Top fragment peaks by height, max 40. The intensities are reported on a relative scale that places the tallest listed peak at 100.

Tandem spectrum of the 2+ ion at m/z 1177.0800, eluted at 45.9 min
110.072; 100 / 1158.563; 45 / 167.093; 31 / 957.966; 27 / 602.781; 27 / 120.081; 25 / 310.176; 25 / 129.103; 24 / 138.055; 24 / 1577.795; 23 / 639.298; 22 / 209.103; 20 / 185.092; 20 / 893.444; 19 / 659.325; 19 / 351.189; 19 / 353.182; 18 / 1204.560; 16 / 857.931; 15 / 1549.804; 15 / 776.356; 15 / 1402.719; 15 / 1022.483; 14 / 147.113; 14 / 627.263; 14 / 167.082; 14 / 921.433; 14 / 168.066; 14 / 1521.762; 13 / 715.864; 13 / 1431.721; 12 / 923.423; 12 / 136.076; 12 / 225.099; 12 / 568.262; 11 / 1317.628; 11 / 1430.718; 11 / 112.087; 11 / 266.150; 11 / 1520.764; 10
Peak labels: immonium H at 110.072 | b(15)++ at 957.966 | b(9)++ at 602.781 | immonium F at 120.081 | y(2) at 310.176 | y(1)-H2O at 129.103 | b(12) at 1577.795 | y(5) at 639.298 | int. HA at 209.103 | b(14)++ at 893.444 | b(10)++ at 659.325 | b(2) at 351.189 | b(9) at 1204.560 | b(13)++ at 857.931 | a(12) at 1549.804 | y(6) at 776.356 | a(11) at 1402.719 | b(16)++ at 1022.483 | y(1) at 147.113 | b(6) at 921.433 | b(11)++ at 715.864 | b(11) isotope at 1431.721 | y(7) at 923.423 | immonium Y at 136.076 | y(4) at 568.262 | b(10) at 1317.628 | b(11) at 1430.718 | immonium R-NH3 at 112.087
Top hit: RH[+57.0215]PYFYGPELLFHAEEYK
Chance of being right: 60%
Lower-ranked matches: [+57.0215]-RHPYFYGPELLFHAEEYK - 10%; something unlisted - 30%

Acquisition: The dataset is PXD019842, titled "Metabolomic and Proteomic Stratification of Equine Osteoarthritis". Sample: Equus caballus. Sample conditions: material: synovial fluid; extract: native (no depletion). The proteins were cleaved with trypsin. The data come from Q Exactive.